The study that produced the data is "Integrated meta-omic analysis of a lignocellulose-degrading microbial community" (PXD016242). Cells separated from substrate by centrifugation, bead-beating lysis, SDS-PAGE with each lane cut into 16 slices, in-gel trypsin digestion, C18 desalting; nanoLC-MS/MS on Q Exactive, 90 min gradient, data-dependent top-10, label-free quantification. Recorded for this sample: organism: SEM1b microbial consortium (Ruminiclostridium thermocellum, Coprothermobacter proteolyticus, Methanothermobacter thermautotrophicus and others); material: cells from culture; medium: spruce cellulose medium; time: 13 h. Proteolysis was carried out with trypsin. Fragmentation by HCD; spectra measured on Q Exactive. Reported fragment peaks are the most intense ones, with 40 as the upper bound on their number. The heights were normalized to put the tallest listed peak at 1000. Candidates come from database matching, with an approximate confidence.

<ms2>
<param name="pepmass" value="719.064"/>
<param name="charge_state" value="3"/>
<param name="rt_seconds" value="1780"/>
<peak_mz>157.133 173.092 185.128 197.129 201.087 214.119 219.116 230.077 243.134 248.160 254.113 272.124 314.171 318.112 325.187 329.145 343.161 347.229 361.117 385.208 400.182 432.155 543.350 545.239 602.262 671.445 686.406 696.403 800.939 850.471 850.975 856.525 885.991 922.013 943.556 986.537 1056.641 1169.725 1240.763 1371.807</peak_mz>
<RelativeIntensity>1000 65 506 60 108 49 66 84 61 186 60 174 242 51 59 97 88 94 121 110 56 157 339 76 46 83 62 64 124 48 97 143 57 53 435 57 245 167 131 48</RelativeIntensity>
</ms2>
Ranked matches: {"AIEAAVNDMALISGQKPVVTK": "secure, 99%"}
Calculated monoisotopic mass: 2154.1718 Da
Intensity explained: 91%
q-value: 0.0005
Observed mass: 2154.170 Da
Order taken from the database: A1-I2, N7-D8, G14-Q15, P17-V18, T20-K21
Peak assignments: 157.133: a2, 185.128: b2, 943.556: y9, 543.350: y5, 1056.641: y10, 314.171: b3, 248.160: y2, 272.124: int EAA, 1169.725: y11, 432.155: int NDMA, 856.525: y8, 1240.763: y12, 800.939: y15(2+), 361.117: int NDM, 385.208: b4, 201.087: int EA, 329.145: int VND, 850.975: y16(2+) iso1, 347.229: y3, 230.077: int ND, 671.445: y6, 173.092: int EA-28, 686.406: y13(2+), 243.134: int IE, 254.113: int EAA-18, 197.129: int PV, 885.991: y17(2+), 400.182: int AVND, 318.112: int DMA, 214.119: int VN, 850.471: y16(2+), 1371.807: y13